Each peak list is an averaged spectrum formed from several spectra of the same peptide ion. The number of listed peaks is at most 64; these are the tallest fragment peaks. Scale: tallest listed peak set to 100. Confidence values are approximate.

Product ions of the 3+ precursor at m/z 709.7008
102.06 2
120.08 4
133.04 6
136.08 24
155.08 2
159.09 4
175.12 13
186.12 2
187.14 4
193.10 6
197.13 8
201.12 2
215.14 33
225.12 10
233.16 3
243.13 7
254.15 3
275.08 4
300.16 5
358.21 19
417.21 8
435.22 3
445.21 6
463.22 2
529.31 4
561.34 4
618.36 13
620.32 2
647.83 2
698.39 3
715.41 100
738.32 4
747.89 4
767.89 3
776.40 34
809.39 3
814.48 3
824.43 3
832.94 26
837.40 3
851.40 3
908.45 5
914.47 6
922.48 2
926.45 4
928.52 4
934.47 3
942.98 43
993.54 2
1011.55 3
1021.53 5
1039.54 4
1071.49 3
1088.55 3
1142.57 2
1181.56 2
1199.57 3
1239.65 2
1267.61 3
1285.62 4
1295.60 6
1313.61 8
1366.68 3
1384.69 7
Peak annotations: y1+ = 175.12; y5+ = 561.34; y6+ = 618.36; y7+ = 715.41; y7++ = 358.21; y8+ = 814.48; y9+ = 928.52; y10+ = 1088.55; b9+ = 926.45; b10+ = 1039.54; b11+ = 1199.57; b12+ = 1313.61; y7-NH3+ = 698.39; b9-H2O+ = 908.45; b10-H2O+ = 1021.53; b11-H2O+ = 1181.56; b12-H2O+ = 1295.60; a10+ = 1011.55; a12+ = 1285.62; internal PG = 155.08; internal VP = 197.13; internal SL = 201.12; internal VPG = 254.15; internal C(+57.02)N = 275.08; Imm-C(cam) = 133.04; Imm-Y = 136.08
Call: ELGYLGSLAIC(+57.02)NVPGSSLVR plus a sodium ion in place of a proton (+21.982 Da), site not determined
Probability: 0.85
Runners-up: none of these, 0.15
Protein's organism: Escherichia coli

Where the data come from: The sample was sourced from Escherichia coli. Ion dissociation was performed by HCD.